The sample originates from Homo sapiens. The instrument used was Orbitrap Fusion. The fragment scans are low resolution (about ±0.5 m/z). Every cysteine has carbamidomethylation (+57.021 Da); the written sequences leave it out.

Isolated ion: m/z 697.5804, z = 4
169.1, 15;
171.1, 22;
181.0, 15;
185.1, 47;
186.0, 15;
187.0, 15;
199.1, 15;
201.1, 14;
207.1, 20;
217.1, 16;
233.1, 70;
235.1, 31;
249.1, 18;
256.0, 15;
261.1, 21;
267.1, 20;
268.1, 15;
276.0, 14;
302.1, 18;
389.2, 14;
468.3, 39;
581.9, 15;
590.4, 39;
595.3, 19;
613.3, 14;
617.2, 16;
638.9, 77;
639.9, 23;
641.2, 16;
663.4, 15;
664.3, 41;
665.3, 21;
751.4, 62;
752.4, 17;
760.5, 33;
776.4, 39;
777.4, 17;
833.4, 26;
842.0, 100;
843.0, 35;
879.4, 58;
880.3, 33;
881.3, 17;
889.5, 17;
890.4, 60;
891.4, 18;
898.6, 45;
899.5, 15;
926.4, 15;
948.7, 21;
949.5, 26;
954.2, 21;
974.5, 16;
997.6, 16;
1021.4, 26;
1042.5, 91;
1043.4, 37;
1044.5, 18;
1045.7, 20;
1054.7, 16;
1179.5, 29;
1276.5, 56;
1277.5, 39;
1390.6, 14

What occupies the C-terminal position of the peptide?
The residue is arginine (R).

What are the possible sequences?
IFQGSFGGPTLYENPHYQSPNMHR(+10)
Reliability: 99%

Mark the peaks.
185.1 y1, 664.3 y5, 751.4 y6, 879.4 y7, 1042.5 y8, 1179.5 y9, 590.4 y9++, 1276.5 y10, 638.9 y10++, 1390.6 y11, 760.5 y12++, 842.0 y13++, 898.6 y14++, 997.6 y16++, 1054.7 y18++, 261.1 b2, 389.2 b3, 889.5 y14-H2O++, 1045.7 y18-H2O++, 663.4 b6-NH3, 776.4 b8-H2O, 974.5 b10-H2O, 233.1 a2, 665.3 y5 13C, 752.4 y6 13C, 777.4 b8-H2O 13C, 880.3 y7 13C, 1043.4 y8 13C, 1277.5 y10 13C

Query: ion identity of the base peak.
At m/z 842.0: y13++, corresponding to the last 13 residues (YENPHYQSPNMHR), charge 2+.

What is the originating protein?
Ribosome biogenesis protein BRX1 homolog (BRIX1, Q8TDN6), residues 243 to 266.

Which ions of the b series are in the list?
b2 and b3.

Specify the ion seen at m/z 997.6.
The identity of the m/z 997.6 peak is y16++: the last 16 residues (PTLYENPHYQSPNMHR), charge 2+.